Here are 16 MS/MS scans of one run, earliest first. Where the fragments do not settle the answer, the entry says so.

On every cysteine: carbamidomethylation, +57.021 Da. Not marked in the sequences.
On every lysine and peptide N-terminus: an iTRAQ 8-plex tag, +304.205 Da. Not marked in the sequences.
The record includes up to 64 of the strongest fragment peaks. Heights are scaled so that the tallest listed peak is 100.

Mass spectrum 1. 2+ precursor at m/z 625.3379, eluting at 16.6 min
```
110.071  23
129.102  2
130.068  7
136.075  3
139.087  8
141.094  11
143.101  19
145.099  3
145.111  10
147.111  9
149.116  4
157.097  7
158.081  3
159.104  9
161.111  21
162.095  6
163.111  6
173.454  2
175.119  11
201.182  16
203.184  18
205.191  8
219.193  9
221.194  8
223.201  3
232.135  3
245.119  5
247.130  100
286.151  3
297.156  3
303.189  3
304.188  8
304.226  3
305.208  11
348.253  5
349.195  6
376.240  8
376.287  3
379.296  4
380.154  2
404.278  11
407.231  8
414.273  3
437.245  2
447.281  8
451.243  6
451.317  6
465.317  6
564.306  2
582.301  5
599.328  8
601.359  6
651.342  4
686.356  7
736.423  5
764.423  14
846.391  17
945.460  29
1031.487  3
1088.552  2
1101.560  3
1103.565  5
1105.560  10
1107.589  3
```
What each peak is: 175.12 = y1, 599.33 = y5, 686.36 = y6, 846.39 = y7, 404.28 = b1, 564.31 = b2, 651.34 = b3, 286.15 = y2-NH3, 582.30 = y5-NH3, 376.29 = a1
Interpretation: VCSPAQQR
Certainty: 90%
Lower-ranked matches: none
Share of listed intensity explained: 12%
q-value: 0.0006
Precursor neutral mass: 1248.661 Da

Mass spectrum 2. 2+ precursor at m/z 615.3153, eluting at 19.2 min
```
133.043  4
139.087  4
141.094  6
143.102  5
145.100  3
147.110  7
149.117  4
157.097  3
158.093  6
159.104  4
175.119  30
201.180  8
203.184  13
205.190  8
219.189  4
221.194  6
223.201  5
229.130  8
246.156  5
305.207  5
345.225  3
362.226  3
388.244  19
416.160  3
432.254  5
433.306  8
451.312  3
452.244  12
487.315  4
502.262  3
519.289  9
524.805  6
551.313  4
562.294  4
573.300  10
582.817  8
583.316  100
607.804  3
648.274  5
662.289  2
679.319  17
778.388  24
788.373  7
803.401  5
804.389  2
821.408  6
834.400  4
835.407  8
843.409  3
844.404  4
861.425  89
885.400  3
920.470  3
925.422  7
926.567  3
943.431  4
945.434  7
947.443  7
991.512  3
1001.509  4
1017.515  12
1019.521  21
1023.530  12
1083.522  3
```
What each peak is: 175.12 = y1, 246.16 = y2, 345.23 = y3, 432.25 = y4, 519.29 = y5, 679.32 = y6, 778.39 = y7, 452.24 = b1, 551.31 = b2, 158.09 = y1-NH3, 229.13 = y2-NH3, 502.26 = y5-NH3, 662.29 = y6-NH3, 487.32 = b2-CH4SO, 821.41 = b5-CH4SO, 583.32 = prec-CH4SO²⁺, 133.04 = imm C(cam)
Interpretation: M(ox)VCSSVAR
Certainty: 99%
Lower-ranked matches: none
Share of listed intensity explained: 40%
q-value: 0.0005
Precursor neutral mass: 1228.616 Da

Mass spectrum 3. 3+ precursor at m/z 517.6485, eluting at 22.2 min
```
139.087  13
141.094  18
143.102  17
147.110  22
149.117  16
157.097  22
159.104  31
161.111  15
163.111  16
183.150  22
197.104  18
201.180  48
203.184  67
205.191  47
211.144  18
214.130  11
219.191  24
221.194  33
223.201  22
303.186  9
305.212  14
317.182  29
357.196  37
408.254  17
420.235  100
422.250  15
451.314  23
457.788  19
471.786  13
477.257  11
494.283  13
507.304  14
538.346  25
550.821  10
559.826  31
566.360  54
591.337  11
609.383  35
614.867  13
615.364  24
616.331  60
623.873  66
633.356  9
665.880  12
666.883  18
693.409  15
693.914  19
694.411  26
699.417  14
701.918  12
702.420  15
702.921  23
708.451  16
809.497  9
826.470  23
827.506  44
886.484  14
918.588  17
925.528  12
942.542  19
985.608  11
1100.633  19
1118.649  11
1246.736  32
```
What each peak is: 451.31 = y1, 538.35 = y2, 609.38 = y3, 708.45 = y4, 918.59 = y6, 566.36 = y8²⁺, 420.24 = b1, 477.26 = b2, 633.36 = b3, 317.18 = b3²⁺, 422.25 = b5²⁺, 471.79 = b6²⁺, 507.30 = b7²⁺, 1100.63 = b8, 550.82 = b8²⁺, 616.33 = b3-NH3, 357.20 = b4-NH3²⁺, 826.47 = b5-NH3, 925.53 = b6-NH3, 305.21 = whole tag
Interpretation: DGRPLVASK
Certainty: 99%
Lower-ranked matches: none
Share of listed intensity explained: 35%
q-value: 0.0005
Precursor neutral mass: 1549.924 Da

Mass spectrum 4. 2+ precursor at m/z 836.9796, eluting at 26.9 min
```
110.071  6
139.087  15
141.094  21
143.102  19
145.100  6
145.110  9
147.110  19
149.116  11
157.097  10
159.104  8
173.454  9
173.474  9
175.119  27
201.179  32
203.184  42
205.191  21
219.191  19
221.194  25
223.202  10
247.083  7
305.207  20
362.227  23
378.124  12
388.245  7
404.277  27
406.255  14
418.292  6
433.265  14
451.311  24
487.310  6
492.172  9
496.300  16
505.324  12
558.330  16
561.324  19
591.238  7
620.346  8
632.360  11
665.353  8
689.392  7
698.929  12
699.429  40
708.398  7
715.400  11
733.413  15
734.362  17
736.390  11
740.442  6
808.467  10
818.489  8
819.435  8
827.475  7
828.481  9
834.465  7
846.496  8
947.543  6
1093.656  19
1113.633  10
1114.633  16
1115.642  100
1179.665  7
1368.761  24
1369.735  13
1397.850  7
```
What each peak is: 451.31 = y1, 740.44 = y4, 827.48 = y5, 362.23 = b1, 433.27 = b2, 561.32 = b3, 632.36 = b4, 733.41 = b5, 846.50 = b6, 715.40 = b5-H2O, 828.48 = prec-NH3²⁺, 305.21 = whole tag
Interpretation: GAQATLSSTTK
Certainty: 99%
Lower-ranked matches: none
Share of listed intensity explained: 17%
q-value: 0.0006
Protein's organism: Sus scrofa
Precursor neutral mass: 1671.945 Da

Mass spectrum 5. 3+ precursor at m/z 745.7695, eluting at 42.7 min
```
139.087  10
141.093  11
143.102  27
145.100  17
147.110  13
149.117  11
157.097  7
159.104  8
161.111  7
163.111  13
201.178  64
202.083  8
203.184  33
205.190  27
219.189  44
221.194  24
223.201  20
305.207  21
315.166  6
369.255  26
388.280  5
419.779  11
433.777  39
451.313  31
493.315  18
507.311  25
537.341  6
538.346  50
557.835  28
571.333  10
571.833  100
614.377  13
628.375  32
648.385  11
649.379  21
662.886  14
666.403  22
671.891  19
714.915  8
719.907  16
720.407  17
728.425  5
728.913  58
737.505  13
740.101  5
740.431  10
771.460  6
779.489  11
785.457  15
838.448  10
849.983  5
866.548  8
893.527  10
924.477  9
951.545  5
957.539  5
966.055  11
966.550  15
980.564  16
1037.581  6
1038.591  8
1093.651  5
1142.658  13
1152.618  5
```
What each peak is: 451.31 = y1, 538.35 = y2, 666.40 = y3, 779.49 = y4, 893.53 = y5, 980.56 = y6, 1093.65 = y7, 737.51 = b1, 369.26 = b1²⁺, 866.55 = b2, 433.78 = b2²⁺, 507.31 = b3²⁺, 1142.66 = b4, 571.83 = b4²⁺, 628.38 = b5²⁺, 671.89 = b6²⁺, 728.91 = b7²⁺, 785.46 = b8²⁺, 648.39 = y3-H2O, 649.38 = y3-NH3, 662.89 = b6-H2O²⁺, 719.91 = b7-H2O²⁺, 720.41 = b7-NH3²⁺, 740.10 = prec-NH3³⁺, 202.08 = int SN, 315.17 = int ISN, 740.43 = prec-NH3³⁺ isotope
Interpretation: KEFEISNLQSK
Certainty: 50%
Lower-ranked matches: KEFELSNLQSK, probability 50%
Precursor neutral mass: 2234.287 Da

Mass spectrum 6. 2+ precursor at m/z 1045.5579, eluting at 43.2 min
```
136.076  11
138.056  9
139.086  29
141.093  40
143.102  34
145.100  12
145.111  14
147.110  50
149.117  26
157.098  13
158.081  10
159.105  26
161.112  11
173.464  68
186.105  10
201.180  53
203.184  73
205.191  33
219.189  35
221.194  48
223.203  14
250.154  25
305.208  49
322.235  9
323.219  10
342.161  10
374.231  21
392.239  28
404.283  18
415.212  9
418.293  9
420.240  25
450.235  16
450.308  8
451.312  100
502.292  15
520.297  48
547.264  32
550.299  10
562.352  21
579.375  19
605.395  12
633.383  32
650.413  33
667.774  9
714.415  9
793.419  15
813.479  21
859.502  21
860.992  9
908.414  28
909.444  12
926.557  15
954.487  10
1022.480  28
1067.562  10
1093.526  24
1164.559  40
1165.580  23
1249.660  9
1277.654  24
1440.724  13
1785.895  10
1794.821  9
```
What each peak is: 451.31 = y1, 579.38 = y2, 650.41 = y3, 813.48 = y4, 926.56 = y5, 392.24 = b1, 520.30 = b2, 633.38 = b3, 793.42 = b4, 1022.48 = b6, 1093.53 = b7, 1164.56 = b8, 1277.65 = b9, 1440.72 = b10, 562.35 = y2-NH3, 502.29 = b2-H2O, 605.40 = a3, 136.08 = imm Y
Interpretation: SQICDNAALYAQK
Certainty: 99%
Lower-ranked matches: none
Share of listed intensity explained: 33%
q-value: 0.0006
Protein's organism: Sus scrofa
Precursor neutral mass: 2089.101 Da

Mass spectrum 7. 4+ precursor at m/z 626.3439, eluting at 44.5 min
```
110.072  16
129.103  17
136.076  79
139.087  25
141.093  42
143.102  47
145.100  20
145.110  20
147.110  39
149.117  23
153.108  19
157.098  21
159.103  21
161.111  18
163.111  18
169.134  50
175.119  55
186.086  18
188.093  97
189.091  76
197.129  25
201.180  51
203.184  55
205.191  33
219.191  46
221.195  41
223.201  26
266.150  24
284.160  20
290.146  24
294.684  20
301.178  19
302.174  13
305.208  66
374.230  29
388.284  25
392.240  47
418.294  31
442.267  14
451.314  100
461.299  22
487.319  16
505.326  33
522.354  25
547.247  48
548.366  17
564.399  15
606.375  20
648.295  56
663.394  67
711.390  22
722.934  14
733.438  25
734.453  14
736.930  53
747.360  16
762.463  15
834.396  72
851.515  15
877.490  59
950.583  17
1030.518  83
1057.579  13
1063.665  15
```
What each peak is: 175.12 = y1, 290.15 = y2, 547.25 = y5, 648.30 = y6, 747.36 = y7, 834.40 = y8, 1030.52 = y10, 392.24 = b1, 505.33 = b2, 606.38 = b3, 663.39 = b4, 762.46 = b5, 877.49 = b6, 736.93 = b8²⁺, 487.32 = b2-H2O, 266.15 = int PVS-H2O, 284.16 = int PVS, 136.08 = imm Y
Interpretation: SLTGVDYKPVSVTGAEDR
Certainty: 99%
Lower-ranked matches: none
Share of listed intensity explained: 36%
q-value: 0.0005
Precursor neutral mass: 2501.346 Da

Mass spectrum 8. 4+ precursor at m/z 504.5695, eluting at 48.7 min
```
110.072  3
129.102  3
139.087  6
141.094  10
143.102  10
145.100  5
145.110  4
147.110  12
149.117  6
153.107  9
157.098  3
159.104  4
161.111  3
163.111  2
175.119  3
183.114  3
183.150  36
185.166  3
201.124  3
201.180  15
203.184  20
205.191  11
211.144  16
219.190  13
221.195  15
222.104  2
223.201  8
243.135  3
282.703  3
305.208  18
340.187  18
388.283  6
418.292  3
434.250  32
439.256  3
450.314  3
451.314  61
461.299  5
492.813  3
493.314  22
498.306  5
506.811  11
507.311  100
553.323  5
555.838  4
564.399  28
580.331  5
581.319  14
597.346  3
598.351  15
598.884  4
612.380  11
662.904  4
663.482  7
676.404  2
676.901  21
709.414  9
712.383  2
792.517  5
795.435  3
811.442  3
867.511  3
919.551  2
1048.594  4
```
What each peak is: 451.31 = y1, 564.40 = y2, 282.70 = y2²⁺, 434.25 = b1, 581.32 = b2, 507.31 = b3²⁺, 555.84 = b4²⁺, 612.38 = b5²⁺, 676.90 = b6²⁺, 493.31 = y6-NH3²⁺, 498.31 = b3-H2O²⁺, 553.32 = a2, 183.15 = int PI-CO, 211.14 = int PI, 243.14 = int IE, 340.19 = int PIE, 439.26 = int PIEV
Interpretation: EFKPIEVLK
Certainty: 99%
Lower-ranked matches: none
Share of listed intensity explained: 56%
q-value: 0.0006
Precursor neutral mass: 2014.249 Da

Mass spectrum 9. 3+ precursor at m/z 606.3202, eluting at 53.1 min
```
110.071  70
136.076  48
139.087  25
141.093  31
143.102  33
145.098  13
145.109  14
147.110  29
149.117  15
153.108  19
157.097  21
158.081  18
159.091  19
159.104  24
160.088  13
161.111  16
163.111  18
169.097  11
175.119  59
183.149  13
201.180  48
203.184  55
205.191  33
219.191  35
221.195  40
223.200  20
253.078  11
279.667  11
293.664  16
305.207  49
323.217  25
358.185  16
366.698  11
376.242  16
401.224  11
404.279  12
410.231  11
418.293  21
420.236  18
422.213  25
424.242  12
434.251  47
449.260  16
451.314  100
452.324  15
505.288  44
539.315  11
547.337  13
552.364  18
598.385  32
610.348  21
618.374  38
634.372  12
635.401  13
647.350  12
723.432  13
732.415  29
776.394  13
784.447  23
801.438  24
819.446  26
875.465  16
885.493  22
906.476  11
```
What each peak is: 175.12 = y1, 647.35 = y5, 776.39 = y6, 875.47 = y7, 449.26 = b2, 293.66 = b3²⁺, 358.19 = b4²⁺, 422.21 = b5²⁺, 110.07 = imm H
Interpretation: SGHEQVVEMLLDR
Certainty: 99%
Lower-ranked matches: none
Share of listed intensity explained: 15%
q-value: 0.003
Precursor neutral mass: 1815.939 Da

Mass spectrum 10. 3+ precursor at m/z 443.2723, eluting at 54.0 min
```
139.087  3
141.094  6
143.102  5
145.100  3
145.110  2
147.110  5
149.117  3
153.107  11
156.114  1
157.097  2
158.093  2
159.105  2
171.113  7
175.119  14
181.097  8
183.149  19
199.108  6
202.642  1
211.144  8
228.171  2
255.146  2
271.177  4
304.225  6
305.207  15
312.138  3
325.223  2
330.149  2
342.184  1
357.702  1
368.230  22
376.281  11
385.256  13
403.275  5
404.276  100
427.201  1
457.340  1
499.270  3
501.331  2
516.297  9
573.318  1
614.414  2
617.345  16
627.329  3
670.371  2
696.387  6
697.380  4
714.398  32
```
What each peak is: 175.12 = y1, 385.26 = y3, 516.30 = y4, 617.35 = y5, 714.40 = y6, 357.70 = y6²⁺, 501.33 = b2, 614.41 = b3, 158.09 = y1-NH3, 271.18 = y2-NH3, 368.23 = y3-NH3, 499.27 = y4-NH3, 696.39 = y6-H2O, 171.11 = int PT-CO, 181.10 = int PT-H2O, 183.15 = int PI-CO, 199.11 = int PT, 211.14 = int PI, 312.14 = int PTM-H2O, 330.15 = int PTM, 342.18 = int MPI, 427.20 = int PTMP
Interpretation: VPIPTMPIR
Certainty: 99%
Lower-ranked matches: none
Share of listed intensity explained: 48%
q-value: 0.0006
Protein's organism: Sus scrofa
Precursor neutral mass: 1326.795 Da

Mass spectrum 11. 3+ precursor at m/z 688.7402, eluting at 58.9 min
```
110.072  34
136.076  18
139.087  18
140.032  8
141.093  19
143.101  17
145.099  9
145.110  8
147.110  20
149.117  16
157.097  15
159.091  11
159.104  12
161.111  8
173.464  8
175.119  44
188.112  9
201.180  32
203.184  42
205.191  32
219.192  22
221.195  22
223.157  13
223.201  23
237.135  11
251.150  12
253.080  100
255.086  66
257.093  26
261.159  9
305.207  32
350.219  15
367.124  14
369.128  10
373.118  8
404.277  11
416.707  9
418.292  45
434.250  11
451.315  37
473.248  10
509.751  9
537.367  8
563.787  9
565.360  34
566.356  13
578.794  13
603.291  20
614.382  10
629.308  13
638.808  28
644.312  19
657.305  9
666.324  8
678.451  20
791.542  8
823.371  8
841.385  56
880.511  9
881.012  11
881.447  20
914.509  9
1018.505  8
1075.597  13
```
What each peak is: 175.12 = y1, 657.31 = y5, 841.39 = y7, 418.29 = b1, 565.36 = b2, 678.45 = b3, 791.54 = b4, 823.37 = y7-H2O, 537.37 = a2, 136.08 = imm Y
Interpretation: LFIIKPSGFYDR
Certainty: 99%
Lower-ranked matches: none
Share of listed intensity explained: 20%
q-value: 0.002
Protein's organism: Sus scrofa
Precursor neutral mass: 2063.199 Da

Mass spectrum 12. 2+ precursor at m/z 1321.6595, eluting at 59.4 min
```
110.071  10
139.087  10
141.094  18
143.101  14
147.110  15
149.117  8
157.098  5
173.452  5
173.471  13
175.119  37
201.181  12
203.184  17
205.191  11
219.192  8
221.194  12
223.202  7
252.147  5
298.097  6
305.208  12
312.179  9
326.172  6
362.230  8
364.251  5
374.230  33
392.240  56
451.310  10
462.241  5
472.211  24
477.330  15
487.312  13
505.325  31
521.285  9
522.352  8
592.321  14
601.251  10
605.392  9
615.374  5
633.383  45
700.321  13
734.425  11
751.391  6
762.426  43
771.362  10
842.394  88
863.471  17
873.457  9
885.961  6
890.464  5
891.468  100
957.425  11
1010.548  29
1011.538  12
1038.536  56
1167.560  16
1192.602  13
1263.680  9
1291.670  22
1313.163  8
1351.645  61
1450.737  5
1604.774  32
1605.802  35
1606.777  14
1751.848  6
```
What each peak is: 175.12 = y1, 312.18 = y2, 472.21 = y3, 601.25 = y4, 700.32 = y5, 771.36 = y6, 842.39 = y7, 957.43 = y8, 1167.56 = y10, 1351.65 = y12, 1450.74 = y13, 1604.77 = y15, 1751.85 = y16, 392.24 = b1, 505.33 = b2, 633.38 = b3, 762.43 = b4, 891.47 = b5, 1038.54 = b6, 1192.60 = b8, 1291.67 = b9, 487.31 = b2-H2O, 615.37 = b3-H2O, 873.46 = b5-H2O, 364.25 = a1, 477.33 = a2, 605.39 = a3, 1010.55 = a6, 1313.16 = prec-NH3²⁺, 157.10 = int GV, 298.10 = int CH, 326.17 = int PLD, 110.07 = imm H
Interpretation: SLQEEFPGVPSPLDAAVECHR
Certainty: 99%
Lower-ranked matches: none
Share of listed intensity explained: 69%
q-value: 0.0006
Precursor neutral mass: 2641.304 Da

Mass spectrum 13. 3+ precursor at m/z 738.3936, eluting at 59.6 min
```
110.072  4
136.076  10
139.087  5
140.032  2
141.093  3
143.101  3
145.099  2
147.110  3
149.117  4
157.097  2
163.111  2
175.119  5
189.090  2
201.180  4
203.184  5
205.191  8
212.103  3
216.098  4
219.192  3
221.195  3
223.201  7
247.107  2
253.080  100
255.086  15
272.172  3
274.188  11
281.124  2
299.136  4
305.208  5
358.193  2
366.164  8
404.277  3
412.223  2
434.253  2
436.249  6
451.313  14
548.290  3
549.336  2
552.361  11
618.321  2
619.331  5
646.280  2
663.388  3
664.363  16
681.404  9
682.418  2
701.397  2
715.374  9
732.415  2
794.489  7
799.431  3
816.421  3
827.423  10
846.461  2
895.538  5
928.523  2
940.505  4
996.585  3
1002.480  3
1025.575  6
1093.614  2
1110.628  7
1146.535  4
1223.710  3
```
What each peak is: 175.12 = y1, 701.40 = y6, 928.52 = y8, 1025.58 = y9, 434.25 = b1, 548.29 = b2, 619.33 = b3, 732.42 = b4, 846.46 = b5
Interpretation: ENALNNLDPNIELNVAR
Certainty: 90%
Lower-ranked matches: none
Share of listed intensity explained: 8%
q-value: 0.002
Precursor neutral mass: 2212.159 Da

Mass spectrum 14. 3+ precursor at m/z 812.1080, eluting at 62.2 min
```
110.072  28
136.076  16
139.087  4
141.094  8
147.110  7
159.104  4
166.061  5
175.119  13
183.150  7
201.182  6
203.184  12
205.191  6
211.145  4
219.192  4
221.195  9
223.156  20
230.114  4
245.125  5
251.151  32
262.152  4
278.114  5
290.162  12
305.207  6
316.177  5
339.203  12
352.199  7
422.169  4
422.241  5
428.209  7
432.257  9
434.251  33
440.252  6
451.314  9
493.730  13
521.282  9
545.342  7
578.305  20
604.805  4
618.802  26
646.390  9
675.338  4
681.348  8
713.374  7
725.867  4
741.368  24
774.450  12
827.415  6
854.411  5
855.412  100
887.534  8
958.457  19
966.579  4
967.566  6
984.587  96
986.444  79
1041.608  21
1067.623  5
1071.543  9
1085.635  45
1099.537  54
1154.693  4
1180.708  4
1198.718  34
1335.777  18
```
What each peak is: 175.12 = y1, 262.15 = y2, 432.26 = y4, 545.34 = y5, 646.39 = y6, 774.45 = y7, 887.53 = y8, 984.59 = y9, 1085.64 = y10, 1198.72 = y11, 1335.78 = y12, 434.25 = b1, 521.28 = b2, 578.31 = b3, 741.37 = b4, 855.41 = b5, 986.44 = b6, 1099.54 = b7, 618.80 = b8²⁺, 675.34 = b9²⁺, 725.87 = b10²⁺, 245.13 = y2-NH3, 966.58 = y9-H2O, 967.57 = y9-NH3, 1067.62 = y10-H2O, 1180.71 = y11-H2O, 713.37 = a4, 958.46 = a6, 1071.54 = a7, 183.15 = int PL-CO, 211.15 = int PL, 223.16 = int IH-CO, 230.11 = int QT, 251.15 = int IH, 278.11 = int YN, 339.20 = int PLQ, 352.20 = int HLT, 422.17 = int SGYN, 440.25 = int TPLQ, 110.07 = imm H, 136.08 = imm Y
Interpretation: ESGYNMIHLTPLQTLGLSR
Certainty: 99%
Lower-ranked matches: none
Share of listed intensity explained: 83%
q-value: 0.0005
Precursor neutral mass: 2433.302 Da

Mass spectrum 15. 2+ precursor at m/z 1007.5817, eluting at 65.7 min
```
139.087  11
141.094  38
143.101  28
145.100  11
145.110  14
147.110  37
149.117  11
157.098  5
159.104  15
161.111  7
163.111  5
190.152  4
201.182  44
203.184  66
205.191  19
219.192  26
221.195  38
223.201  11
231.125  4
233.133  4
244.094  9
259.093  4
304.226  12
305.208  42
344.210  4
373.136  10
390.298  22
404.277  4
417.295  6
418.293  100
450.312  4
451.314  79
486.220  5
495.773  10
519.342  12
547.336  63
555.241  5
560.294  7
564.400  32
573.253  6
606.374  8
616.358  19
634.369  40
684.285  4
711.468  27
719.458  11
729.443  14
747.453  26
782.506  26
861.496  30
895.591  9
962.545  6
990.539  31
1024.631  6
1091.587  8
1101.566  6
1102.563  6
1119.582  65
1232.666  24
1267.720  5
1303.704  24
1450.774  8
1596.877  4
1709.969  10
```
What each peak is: 451.31 = y1, 564.40 = y2, 711.47 = y3, 782.51 = y4, 895.59 = y5, 1024.63 = y6, 1267.72 = y8, 1596.88 = y11, 418.29 = b1, 547.34 = b2, 634.37 = b3, 747.45 = b4, 861.50 = b5, 990.54 = b6, 1119.58 = b7, 1232.67 = b8, 1303.70 = b9, 1450.77 = b10, 616.36 = b3-H2O, 729.44 = b4-H2O, 1101.57 = b7-H2O, 1102.56 = b7-NH3, 390.30 = a1, 519.34 = a2, 606.37 = a3, 719.46 = a4, 962.55 = a6, 1091.59 = a7, 244.09 = int NE, 259.09 = int EE, 373.14 = int NEE, 486.22 = int LNEE
Interpretation: IESLNEEIAFLK
Certainty: 98%
Lower-ranked matches: none
Share of listed intensity explained: 59%
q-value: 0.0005
Precursor neutral mass: 2013.149 Da

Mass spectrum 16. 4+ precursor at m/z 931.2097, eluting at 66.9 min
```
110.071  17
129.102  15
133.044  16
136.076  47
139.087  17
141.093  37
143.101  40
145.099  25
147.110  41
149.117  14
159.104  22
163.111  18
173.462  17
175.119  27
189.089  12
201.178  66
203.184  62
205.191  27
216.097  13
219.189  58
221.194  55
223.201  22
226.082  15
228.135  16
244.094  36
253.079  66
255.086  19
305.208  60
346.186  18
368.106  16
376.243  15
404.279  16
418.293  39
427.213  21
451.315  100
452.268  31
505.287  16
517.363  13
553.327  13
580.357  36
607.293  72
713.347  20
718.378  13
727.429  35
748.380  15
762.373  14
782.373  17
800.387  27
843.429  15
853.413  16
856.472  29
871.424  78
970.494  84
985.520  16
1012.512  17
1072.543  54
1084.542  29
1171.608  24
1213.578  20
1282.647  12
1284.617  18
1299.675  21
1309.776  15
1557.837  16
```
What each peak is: 451.32 = y1, 580.36 = y2, 727.43 = y3, 856.47 = y4, 985.52 = y5, 1072.54 = y6, 1171.61 = y7, 1299.68 = y8, 553.33 = b2, 713.35 = b3, 800.39 = b4, 871.42 = b5, 970.49 = b6, 1084.54 = b7, 1213.58 = b8, 1284.62 = b9, 1282.65 = y8-NH3, 782.37 = b4-H2O, 853.41 = b5-H2O, 843.43 = a5, 133.04 = imm C(cam), 136.08 = imm Y
Interpretation: FTCSAVNEAGTVSTSCYLAVQVSEEFEK
Certainty: 99%
Lower-ranked matches: none
Share of listed intensity explained: 38%
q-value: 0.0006
Precursor neutral mass: 3720.810 Da

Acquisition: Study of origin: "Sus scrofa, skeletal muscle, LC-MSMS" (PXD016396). The sample was sourced from Sus scrofa domesticus. Experimental condition: run type: fraction series; strain: Duroc x Landrace x Large White crossbred; material: longissimus dorsi skeletal muscle; multiplexed diets: control (1.31% lysine), lysine deficiency (0.83% lysine), lysine rescue, pooled reference; fraction: 14. Proteolytic enzyme: trypsin. Fragmentation: HCD; instrument: Orbitrap Fusion.